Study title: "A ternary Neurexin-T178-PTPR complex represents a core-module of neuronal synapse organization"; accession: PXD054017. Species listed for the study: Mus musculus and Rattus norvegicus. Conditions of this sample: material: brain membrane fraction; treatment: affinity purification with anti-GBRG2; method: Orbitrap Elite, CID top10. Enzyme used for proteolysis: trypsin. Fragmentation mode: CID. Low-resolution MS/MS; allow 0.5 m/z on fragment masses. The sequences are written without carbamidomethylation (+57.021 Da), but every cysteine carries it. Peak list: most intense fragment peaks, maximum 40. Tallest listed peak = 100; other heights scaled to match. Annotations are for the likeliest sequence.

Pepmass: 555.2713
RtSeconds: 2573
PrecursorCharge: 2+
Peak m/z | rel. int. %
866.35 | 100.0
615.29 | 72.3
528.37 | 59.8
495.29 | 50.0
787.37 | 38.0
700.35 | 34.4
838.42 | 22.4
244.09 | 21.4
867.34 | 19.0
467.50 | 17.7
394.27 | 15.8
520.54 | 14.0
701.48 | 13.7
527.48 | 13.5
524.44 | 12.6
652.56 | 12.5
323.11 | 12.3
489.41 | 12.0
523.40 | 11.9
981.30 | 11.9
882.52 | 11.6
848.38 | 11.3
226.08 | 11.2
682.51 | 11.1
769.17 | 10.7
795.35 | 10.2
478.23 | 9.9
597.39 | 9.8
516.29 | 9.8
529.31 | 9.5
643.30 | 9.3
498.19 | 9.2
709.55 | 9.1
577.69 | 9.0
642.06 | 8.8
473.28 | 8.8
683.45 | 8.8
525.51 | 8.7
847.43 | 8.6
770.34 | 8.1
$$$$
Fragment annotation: nothing assigned
First choice: unknown